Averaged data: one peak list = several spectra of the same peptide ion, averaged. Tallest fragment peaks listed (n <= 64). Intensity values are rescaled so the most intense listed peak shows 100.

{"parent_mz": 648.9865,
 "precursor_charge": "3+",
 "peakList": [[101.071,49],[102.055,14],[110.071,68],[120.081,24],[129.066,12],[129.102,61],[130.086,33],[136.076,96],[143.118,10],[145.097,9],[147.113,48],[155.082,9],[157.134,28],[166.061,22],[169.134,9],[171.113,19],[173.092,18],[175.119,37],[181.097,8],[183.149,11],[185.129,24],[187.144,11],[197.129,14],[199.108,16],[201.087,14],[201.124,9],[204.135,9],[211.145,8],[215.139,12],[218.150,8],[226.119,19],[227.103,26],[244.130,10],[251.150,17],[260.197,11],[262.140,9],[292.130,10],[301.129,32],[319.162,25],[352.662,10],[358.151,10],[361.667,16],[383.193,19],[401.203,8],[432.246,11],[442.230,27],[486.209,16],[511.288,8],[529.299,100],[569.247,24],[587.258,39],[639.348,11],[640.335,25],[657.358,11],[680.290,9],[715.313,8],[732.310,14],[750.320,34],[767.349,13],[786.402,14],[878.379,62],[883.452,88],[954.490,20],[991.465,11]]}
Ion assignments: [(147.11, "y(1)"), (262.14, "y(2)"), (319.16, "y(3)"), (432.25, "y(4)"), (529.30, "y(5)"), (657.36, "y(6)"), (786.40, "y(7)"), (883.45, "y(8)"), (442.23, "y(8) 2+"), (954.49, "y(9)"), (301.13, "b(2)"), (358.15, "b(3)"), (486.21, "b(4)"), (587.26, "b(5)"), (750.32, "b(6)"), (878.38, "b(7)"), (991.47, "b(8)"), (129.10, "y(1)-H2O"), (130.09, "y(1)-NH3"), (244.13, "y(2)-H2O"), (511.29, "y(5)-H2O"), (639.35, "y(6)-H2O"), (640.34, "y(6)-NH3"), (569.25, "b(5)-H2O"), (732.31, "b(6)-H2O"), (143.12, "int. LG-CO"), (157.13, "int. IA-CO"), (171.11, "int. LG"), (183.15, "int. PL-CO"), (185.13, "int. IA"), (199.11, "int. PE-CO"), (211.15, "int. PL"), (226.12, "int. QP"), (227.10, "int. PE"), (292.13, "int. YQ"), (383.19, "int. PLGD"), (101.07, "Imm-Q"), (102.06, "Imm-E"), (110.07, "Imm-H"), (136.08, "Imm-Y")]
Match: YHGQTYQIAPEQPLGDK
Certainty: 99%
Mods: none; Formula: C87H129N23O28; Stretches of unproven order: Y1-H2

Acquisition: The sample is from Escherichia coli. The peptide ions were fragmented by HCD.